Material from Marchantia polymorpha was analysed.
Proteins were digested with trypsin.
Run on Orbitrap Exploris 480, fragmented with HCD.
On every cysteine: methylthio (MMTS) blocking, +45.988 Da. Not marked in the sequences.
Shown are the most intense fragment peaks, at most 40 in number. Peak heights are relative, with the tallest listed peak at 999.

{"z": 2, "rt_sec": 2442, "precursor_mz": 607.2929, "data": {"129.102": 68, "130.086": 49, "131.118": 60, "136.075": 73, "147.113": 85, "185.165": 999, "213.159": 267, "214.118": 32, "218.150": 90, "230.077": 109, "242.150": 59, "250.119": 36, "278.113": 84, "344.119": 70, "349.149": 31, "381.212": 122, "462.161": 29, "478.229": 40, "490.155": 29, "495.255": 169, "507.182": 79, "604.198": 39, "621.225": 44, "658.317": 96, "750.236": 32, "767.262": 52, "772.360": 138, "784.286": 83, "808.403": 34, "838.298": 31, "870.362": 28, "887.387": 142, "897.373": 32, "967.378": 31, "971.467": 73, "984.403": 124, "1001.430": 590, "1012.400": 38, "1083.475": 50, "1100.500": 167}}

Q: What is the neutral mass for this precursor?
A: Evaluating 2 × (m/z − 1.00728) gives 1212.571 Da.

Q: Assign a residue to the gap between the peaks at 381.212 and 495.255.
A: A residue mass of 114.043, that of asparagine (N), matches the observed gap of 114.043.

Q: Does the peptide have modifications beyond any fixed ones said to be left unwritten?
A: Nope.

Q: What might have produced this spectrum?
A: IVNDNYNYAK - firm, 99%

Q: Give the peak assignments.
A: y1 +K (147.113); y2 +A (218.150); y3 +Y (381.212); y4 +N (495.255); y5 +Y (658.317); y6 +N (772.360); y7 +D (887.387); y8 +N (1001.430); y9 +V (1100.500); b2 +IV (213.159); y1-H2O (129.102); y1-NH3 (130.086); y4-NH3 (478.229); y7-NH3 (870.362); y8-NH3 (984.403); y9-NH3 (1083.475); a2 (185.165); int VN (214.118); int ND (230.077); int NY-CO (250.119); int NY (278.113); int NDN (344.119); int NYA (349.149); int NDNY (507.182); imm(Y) (136.075)

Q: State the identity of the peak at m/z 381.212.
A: Ion y3 is the peak at m/z 381.212: the last 3 residues (YAK), charge 1+.

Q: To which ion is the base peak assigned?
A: m/z 185.165 corresponds to a2, i.e. the first 2 residues (IV), charge 1+, minus CO.

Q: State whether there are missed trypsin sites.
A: None present.